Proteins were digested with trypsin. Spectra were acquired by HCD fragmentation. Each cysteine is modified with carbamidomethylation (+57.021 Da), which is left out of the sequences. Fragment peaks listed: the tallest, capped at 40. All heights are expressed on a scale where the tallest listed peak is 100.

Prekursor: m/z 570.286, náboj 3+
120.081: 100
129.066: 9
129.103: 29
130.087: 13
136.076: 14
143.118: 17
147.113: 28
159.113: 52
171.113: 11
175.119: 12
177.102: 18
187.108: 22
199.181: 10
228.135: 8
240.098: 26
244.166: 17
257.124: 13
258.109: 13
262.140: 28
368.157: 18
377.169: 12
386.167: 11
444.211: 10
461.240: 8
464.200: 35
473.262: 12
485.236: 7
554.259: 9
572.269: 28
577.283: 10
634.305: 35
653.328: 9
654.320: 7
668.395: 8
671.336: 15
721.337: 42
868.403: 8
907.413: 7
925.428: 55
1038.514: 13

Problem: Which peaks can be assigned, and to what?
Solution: 147.113 is y_1 +K; 262.140 is y_2 +D; 377.169 is y_3 +D; 464.200 is y_4 +S; 577.283 is y_5 +L; 634.305 is y_6 +G; 721.337 is y_7 +S; 868.403 is y_8 +F; 925.428 is y_9 +G; 1038.514 is y_10 +I; 187.108 is b_2 +SV; 444.211 is b_4 +EQ; 572.269 is b_5 +Q; 671.336 is b_6 +V; 129.103 is y_1-H2O; 130.087 is y_1-NH3; 907.413 is y_9-H2O; 554.259 is b_5-H2O; 653.328 is b_6-H2O; 159.113 is a_2; 143.118 is int. IG-CO; 171.113 is int. IG; 228.135 is int. QV; 240.098 is int. EQ-H2O; 257.124 is int. QQ; 258.109 is int. EQ; 368.157 is int. EQQ-H2O; 386.167 is int. EQQ; 485.236 is int. VEQQ; 120.081 is imm(F)

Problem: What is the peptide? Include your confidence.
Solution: SVEQQVIGFSGLSDDK, 99%

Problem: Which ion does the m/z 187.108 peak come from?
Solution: The peak at m/z 187.108 belongs to b_2, i.e. the first 2 residues (SV), charge 1+.

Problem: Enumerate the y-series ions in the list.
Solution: y1, y2, y3, y4, y5, y6, y7, y8, y9 and y10.

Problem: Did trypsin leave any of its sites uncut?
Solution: No missed sites.

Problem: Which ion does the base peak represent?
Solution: The signal at m/z 120.081 is annotated imm(F): the immonium ion of phenylalanine.